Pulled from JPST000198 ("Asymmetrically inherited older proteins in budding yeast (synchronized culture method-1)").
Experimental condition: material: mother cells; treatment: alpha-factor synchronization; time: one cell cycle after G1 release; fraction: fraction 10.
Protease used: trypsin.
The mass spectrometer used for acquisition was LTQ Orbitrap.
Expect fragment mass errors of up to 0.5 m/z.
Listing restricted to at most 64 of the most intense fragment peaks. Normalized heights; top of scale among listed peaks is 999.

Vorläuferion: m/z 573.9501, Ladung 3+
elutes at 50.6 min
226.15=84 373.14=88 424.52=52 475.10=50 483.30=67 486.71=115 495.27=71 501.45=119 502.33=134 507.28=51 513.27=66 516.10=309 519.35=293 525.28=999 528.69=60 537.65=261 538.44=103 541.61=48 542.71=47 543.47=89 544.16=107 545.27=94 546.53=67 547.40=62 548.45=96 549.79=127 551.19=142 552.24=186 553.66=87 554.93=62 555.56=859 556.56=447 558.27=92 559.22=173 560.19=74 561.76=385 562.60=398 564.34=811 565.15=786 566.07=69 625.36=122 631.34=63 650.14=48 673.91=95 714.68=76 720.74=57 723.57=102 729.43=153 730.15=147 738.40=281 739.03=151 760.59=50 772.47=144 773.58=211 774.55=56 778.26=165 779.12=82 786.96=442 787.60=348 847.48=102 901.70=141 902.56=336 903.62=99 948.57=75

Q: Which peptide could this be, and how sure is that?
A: FPENHFTSEENLKK
Estimated confidence: very high

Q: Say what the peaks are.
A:
502.33 y4+
631.34 y5+ +E
760.59 y6+ +E
847.48 y7+ +S
424.52 y7++
948.57 y8+ +T
548.45 y9++ +F
673.91 y11++ +NH
738.40 y12++ +E
786.96 y13++ +P
625.36 b5+
772.47 b6+ +F
723.57 b12++
787.60 b13++ +K
525.28 y13+++ or b13+++

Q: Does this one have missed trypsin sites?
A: 1; cleavage was missed after K13.

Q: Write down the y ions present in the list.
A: y4, y5, y6, y7, y8, y9, y11, y12 and y13.

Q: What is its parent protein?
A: Mitochondrial protein import protein MAS5 (YDJ1, P25491), residues 335 to 348.